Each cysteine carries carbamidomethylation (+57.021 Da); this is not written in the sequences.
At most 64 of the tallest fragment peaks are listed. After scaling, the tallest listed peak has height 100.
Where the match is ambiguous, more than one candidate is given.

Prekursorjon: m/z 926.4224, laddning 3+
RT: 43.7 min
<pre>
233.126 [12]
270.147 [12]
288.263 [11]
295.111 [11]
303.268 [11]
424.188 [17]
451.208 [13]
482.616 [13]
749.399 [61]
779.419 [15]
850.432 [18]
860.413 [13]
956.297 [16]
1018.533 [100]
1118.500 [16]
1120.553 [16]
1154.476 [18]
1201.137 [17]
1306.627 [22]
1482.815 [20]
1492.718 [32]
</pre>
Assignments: 749.399 = y6, 850.432 = y7 +T, 1018.533 = y9 +PA, 1306.627 = y13, 1492.718 = y14 +W, 424.188 = b3 +M[Oxidation]YI, 1154.476 = b11-H2O
Possible identities:
  M[Oxidation]YIANATGCSSIWGGSSPATPYTVNR: 0.60
  another sequence or form: 0.40
Observed mass: 2776.245 Da

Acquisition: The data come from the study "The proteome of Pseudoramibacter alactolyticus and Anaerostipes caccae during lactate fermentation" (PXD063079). Species listed for the study: Anaerostipes caccae and Pseudoramibacter alactolyticus. Mid-exponential cell pellets lysed by bead beating in deoxycholate/B-PER, TCA precipitation, reduction/alkylation, trypsin digestion, C18 tip cleanup; label-free nanoLC-MS/MS on Q Exactive, C18, positive mode, Top10 DDA. Conditions of this sample: material: cells; time: mid-exponential phase. The enzyme used for digestion was trypsin. Recorded with HCD fragmentation (instrument: Q Exactive).